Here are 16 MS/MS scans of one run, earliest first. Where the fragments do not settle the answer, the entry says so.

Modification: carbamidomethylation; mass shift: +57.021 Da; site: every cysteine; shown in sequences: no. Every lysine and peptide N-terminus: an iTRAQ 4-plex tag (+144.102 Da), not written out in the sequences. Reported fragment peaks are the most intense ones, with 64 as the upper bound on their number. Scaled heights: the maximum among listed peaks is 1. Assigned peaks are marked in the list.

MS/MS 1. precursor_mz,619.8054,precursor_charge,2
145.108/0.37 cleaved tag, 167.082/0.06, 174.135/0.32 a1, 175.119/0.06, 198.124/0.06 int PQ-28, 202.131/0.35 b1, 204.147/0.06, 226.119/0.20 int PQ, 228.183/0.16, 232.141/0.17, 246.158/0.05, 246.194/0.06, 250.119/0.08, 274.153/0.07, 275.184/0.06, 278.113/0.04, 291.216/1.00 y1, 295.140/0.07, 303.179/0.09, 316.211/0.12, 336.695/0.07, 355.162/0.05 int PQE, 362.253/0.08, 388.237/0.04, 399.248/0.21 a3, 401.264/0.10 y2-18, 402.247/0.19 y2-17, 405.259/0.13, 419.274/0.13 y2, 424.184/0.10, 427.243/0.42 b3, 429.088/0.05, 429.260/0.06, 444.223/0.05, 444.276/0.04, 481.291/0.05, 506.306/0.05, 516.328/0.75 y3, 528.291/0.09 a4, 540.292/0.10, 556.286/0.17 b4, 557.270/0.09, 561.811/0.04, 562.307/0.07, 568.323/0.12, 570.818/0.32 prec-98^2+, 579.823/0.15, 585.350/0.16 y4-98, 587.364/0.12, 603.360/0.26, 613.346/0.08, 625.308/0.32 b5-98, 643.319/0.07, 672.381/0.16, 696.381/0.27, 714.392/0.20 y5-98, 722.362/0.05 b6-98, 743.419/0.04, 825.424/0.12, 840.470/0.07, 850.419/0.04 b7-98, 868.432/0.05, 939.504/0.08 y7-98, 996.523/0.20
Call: GPQES[Phospho]PQK
Chance of being right: 99%
PTMs: phosphorylation on S5; Monoisotopic mass: 1237.5948 Da; Explained intensity: 59%; Protein: Serine/threonine-protein kinase 11-interacting protein (STK11IP, Q8N1F8)

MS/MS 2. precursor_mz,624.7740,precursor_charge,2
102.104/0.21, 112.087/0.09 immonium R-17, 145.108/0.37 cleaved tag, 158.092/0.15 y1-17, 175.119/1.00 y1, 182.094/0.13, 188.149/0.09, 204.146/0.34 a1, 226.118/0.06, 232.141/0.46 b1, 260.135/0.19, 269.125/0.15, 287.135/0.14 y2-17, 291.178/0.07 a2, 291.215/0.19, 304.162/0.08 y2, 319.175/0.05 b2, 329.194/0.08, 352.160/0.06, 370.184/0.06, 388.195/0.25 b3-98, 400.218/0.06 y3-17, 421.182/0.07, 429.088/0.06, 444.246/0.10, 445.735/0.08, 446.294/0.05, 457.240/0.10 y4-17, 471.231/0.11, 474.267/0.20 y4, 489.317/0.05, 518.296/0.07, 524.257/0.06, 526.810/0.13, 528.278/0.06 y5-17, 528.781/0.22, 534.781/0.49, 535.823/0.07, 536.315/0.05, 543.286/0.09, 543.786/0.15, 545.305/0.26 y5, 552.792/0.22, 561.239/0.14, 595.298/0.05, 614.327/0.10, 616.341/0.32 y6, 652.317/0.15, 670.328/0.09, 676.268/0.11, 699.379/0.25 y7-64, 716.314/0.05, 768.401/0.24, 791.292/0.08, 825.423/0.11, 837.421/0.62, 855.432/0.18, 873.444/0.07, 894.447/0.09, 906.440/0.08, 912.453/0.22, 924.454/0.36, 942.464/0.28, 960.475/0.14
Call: SSS[Phospho]M[Oxidation]AAGLER
Chance of being right: 95%
PTMs: phosphorylation on S3 and oxidation on M4; Monoisotopic mass: 1247.5339 Da; Explained intensity: 40%; Protein: BAR/IMD domain-containing adapter protein 2 (BAIAP2, Q9UQB8)

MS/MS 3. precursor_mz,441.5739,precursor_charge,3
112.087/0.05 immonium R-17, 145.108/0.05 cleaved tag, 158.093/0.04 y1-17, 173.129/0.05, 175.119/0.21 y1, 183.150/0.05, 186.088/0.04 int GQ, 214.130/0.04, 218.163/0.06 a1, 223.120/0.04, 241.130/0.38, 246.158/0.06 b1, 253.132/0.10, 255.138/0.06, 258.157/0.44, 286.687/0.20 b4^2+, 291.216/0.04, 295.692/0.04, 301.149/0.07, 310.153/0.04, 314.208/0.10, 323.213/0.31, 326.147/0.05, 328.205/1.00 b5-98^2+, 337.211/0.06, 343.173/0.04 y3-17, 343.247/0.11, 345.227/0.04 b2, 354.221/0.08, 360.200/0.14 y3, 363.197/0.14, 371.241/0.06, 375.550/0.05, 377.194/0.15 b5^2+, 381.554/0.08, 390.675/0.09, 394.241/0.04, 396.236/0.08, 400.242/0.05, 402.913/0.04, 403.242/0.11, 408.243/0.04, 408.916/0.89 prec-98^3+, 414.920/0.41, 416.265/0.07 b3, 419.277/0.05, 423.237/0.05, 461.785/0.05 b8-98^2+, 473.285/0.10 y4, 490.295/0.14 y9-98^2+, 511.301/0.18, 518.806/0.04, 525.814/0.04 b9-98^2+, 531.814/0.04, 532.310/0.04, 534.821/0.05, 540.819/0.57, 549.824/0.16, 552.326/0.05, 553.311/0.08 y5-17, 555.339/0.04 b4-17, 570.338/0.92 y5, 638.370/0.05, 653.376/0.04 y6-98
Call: TVART[Phospho]PLGQR
Chance of being right: 99%
PTMs: phosphorylation on T5; Monoisotopic mass: 1321.6989 Da; Explained intensity: 50%; Protein: Serine/arginine repetitive matrix protein 2 (SRRM2, Q9UQ35)

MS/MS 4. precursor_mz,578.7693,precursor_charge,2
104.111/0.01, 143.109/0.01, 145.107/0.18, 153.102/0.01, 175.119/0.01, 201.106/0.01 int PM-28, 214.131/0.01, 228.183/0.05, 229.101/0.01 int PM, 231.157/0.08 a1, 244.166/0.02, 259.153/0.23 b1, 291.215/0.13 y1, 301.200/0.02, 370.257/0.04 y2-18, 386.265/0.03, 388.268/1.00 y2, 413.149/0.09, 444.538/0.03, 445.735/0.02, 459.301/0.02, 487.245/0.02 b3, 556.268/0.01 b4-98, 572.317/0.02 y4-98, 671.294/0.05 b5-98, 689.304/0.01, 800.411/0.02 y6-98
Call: NPMS[Phospho]DPK
Chance of being right: 99%
PTMs: phosphorylation on S4; Monoisotopic mass: 1155.5239 Da; Explained intensity: 75%; Protein: Nuclear pore complex protein Nup98-Nup96 (NUP98, P52948)

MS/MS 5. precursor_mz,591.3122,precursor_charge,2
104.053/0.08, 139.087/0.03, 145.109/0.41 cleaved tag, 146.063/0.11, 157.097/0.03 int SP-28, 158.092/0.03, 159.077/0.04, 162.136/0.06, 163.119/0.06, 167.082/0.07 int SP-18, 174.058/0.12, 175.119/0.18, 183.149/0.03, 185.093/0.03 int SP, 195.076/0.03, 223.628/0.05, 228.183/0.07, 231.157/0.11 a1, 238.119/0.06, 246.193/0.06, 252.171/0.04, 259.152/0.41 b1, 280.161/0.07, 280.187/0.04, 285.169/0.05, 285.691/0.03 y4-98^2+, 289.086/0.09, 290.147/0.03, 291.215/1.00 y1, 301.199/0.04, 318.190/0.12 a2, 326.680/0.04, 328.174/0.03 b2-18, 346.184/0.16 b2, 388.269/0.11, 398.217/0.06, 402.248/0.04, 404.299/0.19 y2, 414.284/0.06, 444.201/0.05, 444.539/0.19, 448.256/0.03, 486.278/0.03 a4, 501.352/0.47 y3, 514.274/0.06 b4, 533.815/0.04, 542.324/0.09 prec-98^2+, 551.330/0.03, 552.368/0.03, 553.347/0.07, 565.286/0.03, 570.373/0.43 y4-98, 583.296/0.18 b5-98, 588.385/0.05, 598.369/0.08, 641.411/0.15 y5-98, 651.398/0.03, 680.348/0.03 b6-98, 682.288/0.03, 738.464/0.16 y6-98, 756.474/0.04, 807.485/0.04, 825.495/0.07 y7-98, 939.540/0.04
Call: NSPAS[Phospho]PLK
Chance of being right: 99%
PTMs: phosphorylation on S5; Monoisotopic mass: 1180.6097 Da; Explained intensity: 64%; Protein: A-kinase anchor protein 10, mitochondrial (AKAP10, O43572)

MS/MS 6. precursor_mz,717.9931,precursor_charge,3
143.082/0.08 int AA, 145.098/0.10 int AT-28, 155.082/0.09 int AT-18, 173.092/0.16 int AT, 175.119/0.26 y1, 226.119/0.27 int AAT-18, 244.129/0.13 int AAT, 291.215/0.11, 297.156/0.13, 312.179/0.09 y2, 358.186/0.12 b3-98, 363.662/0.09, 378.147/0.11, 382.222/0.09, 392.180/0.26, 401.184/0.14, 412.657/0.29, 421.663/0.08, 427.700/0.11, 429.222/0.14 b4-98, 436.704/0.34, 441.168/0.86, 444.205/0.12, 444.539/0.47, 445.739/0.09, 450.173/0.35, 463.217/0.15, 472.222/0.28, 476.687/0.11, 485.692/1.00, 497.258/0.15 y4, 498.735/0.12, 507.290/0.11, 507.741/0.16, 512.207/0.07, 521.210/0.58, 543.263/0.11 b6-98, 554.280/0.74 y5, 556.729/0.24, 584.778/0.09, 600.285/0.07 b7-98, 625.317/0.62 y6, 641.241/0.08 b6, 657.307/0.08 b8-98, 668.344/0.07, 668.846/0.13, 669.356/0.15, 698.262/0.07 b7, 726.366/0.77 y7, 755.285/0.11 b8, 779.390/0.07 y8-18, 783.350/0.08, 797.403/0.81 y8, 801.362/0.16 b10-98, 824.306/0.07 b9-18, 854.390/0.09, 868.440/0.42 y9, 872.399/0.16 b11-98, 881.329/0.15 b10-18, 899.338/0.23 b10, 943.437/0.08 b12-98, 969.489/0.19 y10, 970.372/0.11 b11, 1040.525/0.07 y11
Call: GSS[Phospho]AGGGGSGAAAATAATAGGQHR
Chance of being right: 50%
Also possible: GS[Phospho]SAGGGGSGAAAATAATAGGQHR [45%]
The fragments leave the site open.
Protein: Interferon-related developmental regulator 1 (IFRD1, O00458)

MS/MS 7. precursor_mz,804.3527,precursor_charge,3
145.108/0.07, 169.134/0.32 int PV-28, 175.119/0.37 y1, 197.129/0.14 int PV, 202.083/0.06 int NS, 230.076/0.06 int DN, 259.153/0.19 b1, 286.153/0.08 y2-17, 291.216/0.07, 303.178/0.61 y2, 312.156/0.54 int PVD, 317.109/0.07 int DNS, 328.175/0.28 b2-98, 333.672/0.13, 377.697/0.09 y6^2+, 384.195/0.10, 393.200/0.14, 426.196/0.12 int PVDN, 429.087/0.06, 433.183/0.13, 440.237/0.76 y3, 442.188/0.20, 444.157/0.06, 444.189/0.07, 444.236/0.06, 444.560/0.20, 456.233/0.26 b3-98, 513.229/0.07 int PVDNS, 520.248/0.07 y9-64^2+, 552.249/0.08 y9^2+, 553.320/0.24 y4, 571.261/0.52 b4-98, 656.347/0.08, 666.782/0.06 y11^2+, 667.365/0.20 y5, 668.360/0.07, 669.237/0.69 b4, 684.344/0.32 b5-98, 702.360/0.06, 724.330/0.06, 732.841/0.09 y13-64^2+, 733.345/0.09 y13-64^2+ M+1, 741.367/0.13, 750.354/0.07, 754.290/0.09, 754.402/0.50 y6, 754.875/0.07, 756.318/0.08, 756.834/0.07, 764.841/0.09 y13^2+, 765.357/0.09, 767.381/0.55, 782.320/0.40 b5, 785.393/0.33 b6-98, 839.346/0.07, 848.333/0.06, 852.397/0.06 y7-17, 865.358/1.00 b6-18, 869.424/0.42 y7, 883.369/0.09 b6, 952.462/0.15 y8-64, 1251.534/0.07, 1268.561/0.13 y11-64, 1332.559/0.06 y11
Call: NS[Phospho]QDITPVDNSM[Oxidation]DSNIHQR
Chance of being right: 99%
PTMs: phosphorylation on S2 and oxidation on M12; Monoisotopic mass: 2410.0342 Da; Explained intensity: 77%; Protein: Neogenin (NEO1, Q92859)

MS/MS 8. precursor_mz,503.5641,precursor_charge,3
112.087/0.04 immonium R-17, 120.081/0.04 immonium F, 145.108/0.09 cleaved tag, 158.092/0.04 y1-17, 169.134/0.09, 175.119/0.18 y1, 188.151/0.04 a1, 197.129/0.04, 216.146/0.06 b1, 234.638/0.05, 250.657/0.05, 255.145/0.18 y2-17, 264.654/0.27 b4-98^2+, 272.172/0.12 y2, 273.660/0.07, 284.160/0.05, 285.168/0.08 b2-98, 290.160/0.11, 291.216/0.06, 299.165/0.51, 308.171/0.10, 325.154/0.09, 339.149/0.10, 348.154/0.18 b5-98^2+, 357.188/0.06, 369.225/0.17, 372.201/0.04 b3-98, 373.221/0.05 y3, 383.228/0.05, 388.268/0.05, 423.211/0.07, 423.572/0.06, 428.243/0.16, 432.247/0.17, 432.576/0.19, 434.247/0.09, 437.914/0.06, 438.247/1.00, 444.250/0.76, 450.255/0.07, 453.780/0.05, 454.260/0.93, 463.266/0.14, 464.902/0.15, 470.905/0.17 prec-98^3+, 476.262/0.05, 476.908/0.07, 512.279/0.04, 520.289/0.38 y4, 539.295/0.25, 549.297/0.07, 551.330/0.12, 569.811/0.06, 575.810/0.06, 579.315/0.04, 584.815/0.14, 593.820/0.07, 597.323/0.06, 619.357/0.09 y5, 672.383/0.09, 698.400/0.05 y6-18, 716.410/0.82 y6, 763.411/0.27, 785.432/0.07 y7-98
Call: AS[Phospho]SRS[Phospho]PVFTPR
Chance of being right: 75%
Also possible: ASS[Phospho]RS[Phospho]PVFTPR [25%]
The fragments leave the site open.
Protein: Isoform 3 of Guanine nucleotide exchange factor VAV2 (VAV2, P52735-3)

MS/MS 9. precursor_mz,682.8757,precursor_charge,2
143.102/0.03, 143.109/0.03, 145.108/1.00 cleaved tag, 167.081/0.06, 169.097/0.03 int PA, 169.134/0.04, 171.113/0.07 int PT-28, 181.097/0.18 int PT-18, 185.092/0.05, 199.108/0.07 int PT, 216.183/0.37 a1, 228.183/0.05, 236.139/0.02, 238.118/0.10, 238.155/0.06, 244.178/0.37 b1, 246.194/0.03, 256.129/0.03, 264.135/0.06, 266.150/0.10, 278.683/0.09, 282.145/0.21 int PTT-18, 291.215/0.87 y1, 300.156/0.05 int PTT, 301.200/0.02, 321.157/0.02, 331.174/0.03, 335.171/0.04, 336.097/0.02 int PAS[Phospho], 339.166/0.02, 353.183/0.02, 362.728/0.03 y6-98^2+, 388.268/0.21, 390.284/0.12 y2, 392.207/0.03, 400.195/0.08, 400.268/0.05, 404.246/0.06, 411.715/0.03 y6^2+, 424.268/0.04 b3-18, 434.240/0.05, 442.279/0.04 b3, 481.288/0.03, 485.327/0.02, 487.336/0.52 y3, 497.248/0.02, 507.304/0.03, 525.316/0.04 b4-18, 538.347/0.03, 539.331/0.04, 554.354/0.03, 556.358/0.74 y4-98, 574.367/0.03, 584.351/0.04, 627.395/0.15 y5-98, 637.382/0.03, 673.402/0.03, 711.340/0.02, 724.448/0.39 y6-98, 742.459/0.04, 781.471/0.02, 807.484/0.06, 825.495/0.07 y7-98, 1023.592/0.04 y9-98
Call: VPTTPAS[Phospho]PVK
Chance of being right: 99%
PTMs: phosphorylation on S7; Monoisotopic mass: 1363.7356 Da; Explained intensity: 74%; Protein: Protein Jade-1 (JADE1, Q6IE81)

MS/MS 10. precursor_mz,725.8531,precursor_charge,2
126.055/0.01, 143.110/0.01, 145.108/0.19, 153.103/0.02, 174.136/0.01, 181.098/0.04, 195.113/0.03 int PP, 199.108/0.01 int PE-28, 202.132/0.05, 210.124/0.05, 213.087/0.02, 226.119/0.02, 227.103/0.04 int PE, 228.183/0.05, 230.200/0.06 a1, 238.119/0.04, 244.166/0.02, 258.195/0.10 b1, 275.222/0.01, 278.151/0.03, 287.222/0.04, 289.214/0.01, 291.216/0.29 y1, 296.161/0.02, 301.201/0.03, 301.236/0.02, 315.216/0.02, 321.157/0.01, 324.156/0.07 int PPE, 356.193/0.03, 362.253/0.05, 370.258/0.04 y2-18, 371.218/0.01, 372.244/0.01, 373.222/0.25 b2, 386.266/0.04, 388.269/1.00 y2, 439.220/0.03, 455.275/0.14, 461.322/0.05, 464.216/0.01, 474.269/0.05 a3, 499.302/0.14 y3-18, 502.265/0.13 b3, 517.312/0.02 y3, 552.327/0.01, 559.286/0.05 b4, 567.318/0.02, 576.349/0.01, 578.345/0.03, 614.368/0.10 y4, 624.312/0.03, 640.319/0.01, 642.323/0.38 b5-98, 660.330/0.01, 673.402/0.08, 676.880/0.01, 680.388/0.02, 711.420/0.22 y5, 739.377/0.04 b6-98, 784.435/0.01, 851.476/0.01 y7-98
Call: LDEGT[Phospho]PPEPK
Chance of being right: 90%
PTMs: phosphorylation on T5; Monoisotopic mass: 1449.6996 Da; Explained intensity: 69%; Protein: Talin-2 (TLN2, Q9Y4G6)

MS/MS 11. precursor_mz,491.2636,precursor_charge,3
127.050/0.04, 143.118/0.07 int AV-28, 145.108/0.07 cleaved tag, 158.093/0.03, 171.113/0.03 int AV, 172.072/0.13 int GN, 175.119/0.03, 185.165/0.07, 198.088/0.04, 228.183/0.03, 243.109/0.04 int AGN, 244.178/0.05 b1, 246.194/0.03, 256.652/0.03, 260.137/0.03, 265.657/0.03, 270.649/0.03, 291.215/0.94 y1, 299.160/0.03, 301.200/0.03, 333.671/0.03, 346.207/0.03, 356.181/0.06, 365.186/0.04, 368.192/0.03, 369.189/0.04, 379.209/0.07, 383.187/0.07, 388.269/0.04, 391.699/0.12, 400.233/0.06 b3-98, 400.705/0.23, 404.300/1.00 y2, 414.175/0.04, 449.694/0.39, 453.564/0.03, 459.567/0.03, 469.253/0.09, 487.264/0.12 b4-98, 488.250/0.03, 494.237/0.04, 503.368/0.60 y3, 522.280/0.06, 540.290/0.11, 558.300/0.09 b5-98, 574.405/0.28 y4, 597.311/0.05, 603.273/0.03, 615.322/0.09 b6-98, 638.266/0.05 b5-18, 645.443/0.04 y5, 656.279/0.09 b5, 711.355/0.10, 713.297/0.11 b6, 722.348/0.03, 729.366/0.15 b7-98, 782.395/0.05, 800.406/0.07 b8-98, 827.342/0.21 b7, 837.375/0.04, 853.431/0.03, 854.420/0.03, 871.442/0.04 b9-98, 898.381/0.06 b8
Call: VSS[Phospho]SAGNAAVIK
Chance of being right: 55%
Also possible: VS[Phospho]SSAGNAAVIK [35%]; VSSS[Phospho]AGNAAVIK [5%]
The fragments leave the site open.
Protein: Isoform 2 of Microtubule-associated tumor suppressor 1 (MTUS1, Q9ULD2-2)

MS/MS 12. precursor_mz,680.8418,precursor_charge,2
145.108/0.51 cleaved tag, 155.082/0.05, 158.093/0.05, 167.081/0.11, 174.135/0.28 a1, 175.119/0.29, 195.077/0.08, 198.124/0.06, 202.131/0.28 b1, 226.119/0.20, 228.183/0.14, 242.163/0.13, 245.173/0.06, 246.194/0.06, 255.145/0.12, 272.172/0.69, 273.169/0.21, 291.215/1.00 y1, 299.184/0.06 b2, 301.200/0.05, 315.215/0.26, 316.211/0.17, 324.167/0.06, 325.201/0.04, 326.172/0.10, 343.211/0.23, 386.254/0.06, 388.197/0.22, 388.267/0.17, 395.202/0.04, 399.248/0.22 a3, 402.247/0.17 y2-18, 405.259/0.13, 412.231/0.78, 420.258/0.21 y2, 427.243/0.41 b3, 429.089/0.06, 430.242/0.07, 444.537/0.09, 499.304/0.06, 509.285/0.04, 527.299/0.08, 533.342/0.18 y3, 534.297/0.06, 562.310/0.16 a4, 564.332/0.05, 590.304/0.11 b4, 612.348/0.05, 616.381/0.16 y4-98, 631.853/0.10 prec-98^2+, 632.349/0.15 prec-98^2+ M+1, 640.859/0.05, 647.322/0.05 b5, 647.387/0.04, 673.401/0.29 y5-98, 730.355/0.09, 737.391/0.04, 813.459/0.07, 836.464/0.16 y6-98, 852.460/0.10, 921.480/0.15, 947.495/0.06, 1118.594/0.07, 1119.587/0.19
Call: GPQYGT[Phospho]LEK
Chance of being right: 99%
PTMs: phosphorylation on T6; Monoisotopic mass: 1359.6679 Da; Explained intensity: 43%; Protein: Protein kinase C and casein kinase substrate in neurons protein 3 (PACSIN3, Q9UKS6)

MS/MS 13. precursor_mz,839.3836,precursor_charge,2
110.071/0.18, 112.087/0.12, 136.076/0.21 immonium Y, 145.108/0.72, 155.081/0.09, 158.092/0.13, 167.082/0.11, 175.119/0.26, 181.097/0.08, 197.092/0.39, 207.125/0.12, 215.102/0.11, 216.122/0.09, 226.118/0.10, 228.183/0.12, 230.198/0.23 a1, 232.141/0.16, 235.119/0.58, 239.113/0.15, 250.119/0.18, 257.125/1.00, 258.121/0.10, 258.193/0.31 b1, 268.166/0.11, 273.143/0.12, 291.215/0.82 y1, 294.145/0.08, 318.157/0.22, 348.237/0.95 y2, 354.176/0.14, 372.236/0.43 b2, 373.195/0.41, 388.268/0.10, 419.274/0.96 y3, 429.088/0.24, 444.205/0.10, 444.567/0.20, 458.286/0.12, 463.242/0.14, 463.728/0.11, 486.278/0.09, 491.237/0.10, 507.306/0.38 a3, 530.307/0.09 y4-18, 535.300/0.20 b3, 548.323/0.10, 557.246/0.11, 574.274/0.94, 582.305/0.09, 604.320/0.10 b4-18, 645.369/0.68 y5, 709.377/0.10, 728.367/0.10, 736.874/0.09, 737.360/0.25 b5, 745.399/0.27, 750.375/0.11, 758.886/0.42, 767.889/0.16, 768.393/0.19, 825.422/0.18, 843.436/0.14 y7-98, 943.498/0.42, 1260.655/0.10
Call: LNYSDES[Phospho]PEAGK
Chance of being right: 98%
PTMs: phosphorylation on S7; Monoisotopic mass: 1676.7538 Da; Explained intensity: 35%; Protein: Sentrin-specific protease 6 (SENP6, Q9GZR1)

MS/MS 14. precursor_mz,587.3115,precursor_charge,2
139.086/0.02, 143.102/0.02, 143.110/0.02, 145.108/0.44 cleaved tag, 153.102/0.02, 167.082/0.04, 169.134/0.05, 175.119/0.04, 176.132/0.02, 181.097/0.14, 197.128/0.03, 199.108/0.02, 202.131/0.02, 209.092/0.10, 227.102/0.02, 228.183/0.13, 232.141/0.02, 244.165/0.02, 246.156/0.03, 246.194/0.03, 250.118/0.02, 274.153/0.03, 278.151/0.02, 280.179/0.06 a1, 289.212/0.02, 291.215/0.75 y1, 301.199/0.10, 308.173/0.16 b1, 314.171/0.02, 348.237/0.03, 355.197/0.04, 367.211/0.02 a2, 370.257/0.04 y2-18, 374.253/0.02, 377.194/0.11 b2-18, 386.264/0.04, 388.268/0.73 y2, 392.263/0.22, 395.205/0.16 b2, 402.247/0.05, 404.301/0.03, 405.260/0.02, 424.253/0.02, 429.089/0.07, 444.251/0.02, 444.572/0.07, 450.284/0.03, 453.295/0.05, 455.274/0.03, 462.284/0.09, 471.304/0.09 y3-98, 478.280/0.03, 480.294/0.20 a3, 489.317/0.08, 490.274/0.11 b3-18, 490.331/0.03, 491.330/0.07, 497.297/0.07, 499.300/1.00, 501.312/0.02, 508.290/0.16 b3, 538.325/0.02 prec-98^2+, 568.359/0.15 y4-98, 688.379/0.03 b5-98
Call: YSLPT[Phospho]PK
Chance of being right: 99%
PTMs: phosphorylation on T5; Monoisotopic mass: 1172.6086 Da; Explained intensity: 51%; Protein: RNA-binding protein NOB1 (NOB1, Q9ULX3)

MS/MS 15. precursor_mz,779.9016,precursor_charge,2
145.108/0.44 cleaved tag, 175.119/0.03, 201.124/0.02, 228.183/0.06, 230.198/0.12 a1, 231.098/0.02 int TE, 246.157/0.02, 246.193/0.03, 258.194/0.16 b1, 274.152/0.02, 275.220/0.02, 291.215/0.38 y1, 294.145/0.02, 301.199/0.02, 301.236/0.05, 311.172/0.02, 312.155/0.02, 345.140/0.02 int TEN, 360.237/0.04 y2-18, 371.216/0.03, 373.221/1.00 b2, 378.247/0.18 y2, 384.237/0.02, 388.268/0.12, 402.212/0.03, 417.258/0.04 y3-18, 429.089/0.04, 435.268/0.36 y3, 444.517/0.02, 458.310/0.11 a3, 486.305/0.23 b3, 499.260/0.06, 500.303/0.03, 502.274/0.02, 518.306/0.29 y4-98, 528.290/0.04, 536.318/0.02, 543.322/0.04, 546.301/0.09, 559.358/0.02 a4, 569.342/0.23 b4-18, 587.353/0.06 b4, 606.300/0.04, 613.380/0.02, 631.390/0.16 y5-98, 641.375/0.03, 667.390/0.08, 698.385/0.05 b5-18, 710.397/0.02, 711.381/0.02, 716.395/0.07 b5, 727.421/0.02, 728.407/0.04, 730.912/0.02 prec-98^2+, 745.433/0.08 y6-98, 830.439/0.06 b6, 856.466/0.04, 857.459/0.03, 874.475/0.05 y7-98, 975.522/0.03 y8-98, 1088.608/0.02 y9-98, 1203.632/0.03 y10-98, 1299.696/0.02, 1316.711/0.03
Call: LDLTENLT[Phospho]GSK
Chance of being right: 99%
PTMs: phosphorylation on T8; Monoisotopic mass: 1557.7895 Da; Explained intensity: 77%; Protein: Proliferation marker protein Ki-67 (MKI67, P46013)

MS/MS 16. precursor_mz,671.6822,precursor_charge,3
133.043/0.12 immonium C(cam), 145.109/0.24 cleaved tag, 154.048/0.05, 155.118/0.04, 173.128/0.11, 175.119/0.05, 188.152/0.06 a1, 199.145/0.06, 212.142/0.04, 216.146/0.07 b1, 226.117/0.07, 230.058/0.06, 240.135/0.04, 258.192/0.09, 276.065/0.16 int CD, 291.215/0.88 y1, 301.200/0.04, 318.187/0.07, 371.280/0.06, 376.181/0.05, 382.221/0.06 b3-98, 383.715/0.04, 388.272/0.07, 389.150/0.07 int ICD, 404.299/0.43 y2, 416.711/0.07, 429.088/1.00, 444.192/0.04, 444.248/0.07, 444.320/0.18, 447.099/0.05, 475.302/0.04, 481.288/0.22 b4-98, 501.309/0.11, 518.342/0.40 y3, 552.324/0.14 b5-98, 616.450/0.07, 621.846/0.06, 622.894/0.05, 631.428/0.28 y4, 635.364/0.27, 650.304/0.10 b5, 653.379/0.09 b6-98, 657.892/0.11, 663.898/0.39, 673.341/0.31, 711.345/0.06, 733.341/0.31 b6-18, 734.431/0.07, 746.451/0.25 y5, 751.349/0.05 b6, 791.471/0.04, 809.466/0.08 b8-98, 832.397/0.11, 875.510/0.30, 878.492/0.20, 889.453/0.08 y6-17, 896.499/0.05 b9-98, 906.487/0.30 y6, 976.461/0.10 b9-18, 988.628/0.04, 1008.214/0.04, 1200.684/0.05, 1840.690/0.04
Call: APS[Phospho]VATVGSICDLNLK
Chance of being right: 99%
PTMs: phosphorylation on S3; Monoisotopic mass: 2012.0257 Da; Explained intensity: 49%; Protein: Filamin-B (FLNB, O75369)

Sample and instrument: Sample from Homo sapiens. Experimental condition: strain: HCT116; material: cells; extract: IMAC phosphopeptide enrichment; itraq mix: metastatic clone (116, 117) and non-metastatic parent clone (114, 115). Proteolysis was carried out with trypsin. The instrument was LTQ Orbitrap Velos.